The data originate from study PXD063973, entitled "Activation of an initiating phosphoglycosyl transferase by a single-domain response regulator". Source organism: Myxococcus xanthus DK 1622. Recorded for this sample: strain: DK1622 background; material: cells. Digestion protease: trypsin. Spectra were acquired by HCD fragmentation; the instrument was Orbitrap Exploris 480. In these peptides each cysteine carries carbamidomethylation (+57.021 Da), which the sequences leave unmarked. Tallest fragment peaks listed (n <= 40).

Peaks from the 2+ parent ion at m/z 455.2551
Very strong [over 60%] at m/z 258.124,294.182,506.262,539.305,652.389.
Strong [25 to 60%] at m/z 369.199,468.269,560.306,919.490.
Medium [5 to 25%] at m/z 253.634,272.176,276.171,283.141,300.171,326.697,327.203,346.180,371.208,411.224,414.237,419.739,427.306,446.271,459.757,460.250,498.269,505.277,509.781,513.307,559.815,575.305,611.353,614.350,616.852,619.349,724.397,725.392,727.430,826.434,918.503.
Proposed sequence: AWLAVHGR
How sure: secure
Also possible: none close
Molecular formula: C42H64N14O9
Precursor mass error: -2.7 ppm
Species: Myxococcus xanthus
Observed mass: 908.496 Da
Specificity: one end was not made by the enzyme
Peak labels:
  258.124 b2
  272.176 int. WL-CO
  300.171 int. WL
  326.697 y6(2+)
  369.199 y3
  371.208 b3
  411.224 y7-NH3(2+)
  419.739 y7(2+)
  468.269 y4
  539.305 y5
  652.389 y6